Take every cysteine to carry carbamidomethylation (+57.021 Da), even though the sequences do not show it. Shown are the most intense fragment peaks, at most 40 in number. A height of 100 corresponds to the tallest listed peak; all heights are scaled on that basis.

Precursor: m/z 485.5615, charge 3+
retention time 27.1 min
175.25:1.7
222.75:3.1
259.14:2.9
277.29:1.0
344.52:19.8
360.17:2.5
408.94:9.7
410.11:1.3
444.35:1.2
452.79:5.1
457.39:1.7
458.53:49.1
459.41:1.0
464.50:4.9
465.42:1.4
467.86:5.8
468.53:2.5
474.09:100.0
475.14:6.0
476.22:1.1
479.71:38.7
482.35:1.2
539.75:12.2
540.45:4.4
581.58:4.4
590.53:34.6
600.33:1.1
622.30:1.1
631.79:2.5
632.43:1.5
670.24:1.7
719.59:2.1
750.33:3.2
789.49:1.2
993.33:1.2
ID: QM[+15.9949]TDFENELRR
Conf.: very strong, 99%
Mods: oxidation on M2
Molecular formula: C59H95N19O22S
Theoretical neutral mass: 1453.6620 Da
Precursor mass error: +0.5 ppm
Matched intensity: 68%
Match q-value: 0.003
Fragment assignments: b4-H2O at 474.09; precursor-H2O^3 at 479.71; y9^2 at 590.53; y5^2 at 344.52; y8^2 at 539.75; y6^2 at 408.94; b6-H2O at 750.33; y3^2 at 222.75; b2-NH3 at 259.14; b10-H2O^2 at 631.79

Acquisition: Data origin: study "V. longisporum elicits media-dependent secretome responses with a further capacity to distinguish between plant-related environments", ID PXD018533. Species sampled: Verticillium longisporum. Proteolysis was carried out with trypsin. MS/MS on LTQ Orbitrap Velos, fragmentation by CID. Low-resolution MS/MS; allow 0.5 m/z on fragment masses.